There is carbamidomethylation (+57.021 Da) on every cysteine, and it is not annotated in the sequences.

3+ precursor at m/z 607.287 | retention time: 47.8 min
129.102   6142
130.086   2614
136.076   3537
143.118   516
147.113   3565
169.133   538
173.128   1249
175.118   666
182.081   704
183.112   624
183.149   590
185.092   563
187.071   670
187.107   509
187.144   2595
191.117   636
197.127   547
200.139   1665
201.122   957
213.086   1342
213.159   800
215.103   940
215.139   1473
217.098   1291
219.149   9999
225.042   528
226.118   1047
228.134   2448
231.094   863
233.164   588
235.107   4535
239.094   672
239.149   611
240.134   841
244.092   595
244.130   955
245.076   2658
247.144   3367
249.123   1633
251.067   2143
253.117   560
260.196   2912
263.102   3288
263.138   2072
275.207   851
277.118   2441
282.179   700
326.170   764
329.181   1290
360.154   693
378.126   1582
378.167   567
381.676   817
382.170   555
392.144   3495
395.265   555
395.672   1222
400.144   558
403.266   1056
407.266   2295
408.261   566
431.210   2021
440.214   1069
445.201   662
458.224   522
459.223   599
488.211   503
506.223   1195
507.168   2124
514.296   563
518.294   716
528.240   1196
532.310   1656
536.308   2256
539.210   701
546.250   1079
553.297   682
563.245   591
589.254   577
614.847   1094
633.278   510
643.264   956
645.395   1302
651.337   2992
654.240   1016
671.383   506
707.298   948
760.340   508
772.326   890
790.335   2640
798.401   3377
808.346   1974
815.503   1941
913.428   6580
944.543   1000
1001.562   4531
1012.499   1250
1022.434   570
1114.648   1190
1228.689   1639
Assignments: y1-H2O at 129.102, y1-NH3 at 130.086, y1 at 147.113, a2 at 235.107, y2 at 260.196, b2 at 263.102, y5++ at 326.170, int. DFD at 378.126, int. FDE at 392.144, b8-H2O++ at 395.672, y3 at 407.266, b9-H2O++ at 445.201, b4-H2O at 488.211, b4 at 506.223, int. DFDE at 507.168, y4-H2O at 518.294, y4 at 536.308, int. FDEF at 539.210, b5 at 563.245, y5 at 651.337, b7 at 707.298, b8-H2O at 790.335, y6 at 798.401, b8 at 808.346, y7 at 913.428, y8 at 1012.499, b10 at 1022.434
Suggested sequence: FDKDGSGTVDFDEFIK [near certain, 99%]
Modifications: none; Calculated monoisotopic mass: 1818.8312 Da; Intensity explained: 40%; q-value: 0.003; Measured neutral mass: 1818.839 Da; Termini: one end was not made by the enzyme; Order taken from the database: F1-D2, K3-D4, S6-G7

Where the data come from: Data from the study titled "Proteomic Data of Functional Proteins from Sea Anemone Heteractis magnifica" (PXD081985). Sample details: organism: Heteractis magnifica; material: tentacle tissue. Proteins were proteolysed with trypsin. The measurements used Q Exactive as the mass spectrometer and HCD for fragmentation.